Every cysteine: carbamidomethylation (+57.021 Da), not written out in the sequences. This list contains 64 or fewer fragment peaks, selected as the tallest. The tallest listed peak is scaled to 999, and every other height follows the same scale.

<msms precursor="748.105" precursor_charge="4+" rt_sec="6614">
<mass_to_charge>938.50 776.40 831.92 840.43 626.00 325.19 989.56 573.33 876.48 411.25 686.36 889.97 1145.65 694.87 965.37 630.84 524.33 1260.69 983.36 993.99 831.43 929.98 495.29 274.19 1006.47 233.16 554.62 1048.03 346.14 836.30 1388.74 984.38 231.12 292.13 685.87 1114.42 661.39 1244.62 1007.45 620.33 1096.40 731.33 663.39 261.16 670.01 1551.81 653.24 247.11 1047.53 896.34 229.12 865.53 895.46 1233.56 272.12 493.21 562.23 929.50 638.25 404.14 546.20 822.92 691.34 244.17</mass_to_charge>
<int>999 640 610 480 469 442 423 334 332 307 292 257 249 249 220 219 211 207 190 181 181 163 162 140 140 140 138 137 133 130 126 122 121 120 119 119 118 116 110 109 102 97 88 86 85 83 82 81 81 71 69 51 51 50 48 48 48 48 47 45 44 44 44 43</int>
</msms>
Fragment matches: 938.50 y16^2 | 776.40 y13^2 | 831.92 y14-17^2 | 840.43 y14^2 | 626.00 y16^3 | 325.19 int. PVQ | 989.56 y8 | 573.33 y10^2 | 876.48 y7 | 411.25 y3 | 686.36 y12-17^2 | 889.97 y15^2 | 1145.65 y10 | 694.87 y12^2 | 965.37 b8-18 | 630.84 y11^2 | 524.33 y4 | 983.36 b8 | 831.43 y14-18^2 | 929.98 y16-17^2 | 495.29 y8^2 | 274.19 y2 | 1048.03 y18^2 isotope | 346.14 b3 | 1388.74 y12 | 231.12 b2 | 292.13 int. QY | 685.87 y12-18^2 | 1114.42 b9 | 661.39 y5 | 1096.40 b9-18 | 731.33 int. PVQYQD | 1551.81 y13 | 653.24 b5 | 1047.53 y18^2 | 896.34 b7 | 272.12 int. DGV | 493.21 b4 | 929.50 y16-18^2 | 404.14 int. CGW
Best match: MVDFCGWSMPVQYQDGVLQSHLHVR
Confidence: 99%
Chemical formula: C132H197N37O37S3
Calculated mass: 2988.3833 Da
Explained intensity: 81%
Bond coverage: 19 of 24
From protein: Aminomethyltransferase (NEMVEDRAFT_v1g137645, A7SY95)
Species: Nematostella vectensis

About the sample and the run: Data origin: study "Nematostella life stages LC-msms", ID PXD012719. The origin of the sample is Nematostella vectensis. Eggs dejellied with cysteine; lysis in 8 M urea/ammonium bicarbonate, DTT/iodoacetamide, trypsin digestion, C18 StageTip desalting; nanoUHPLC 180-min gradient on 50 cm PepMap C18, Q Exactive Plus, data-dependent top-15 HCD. Enzymatic digestion was performed using trypsin. Fragment ions were generated by HCD.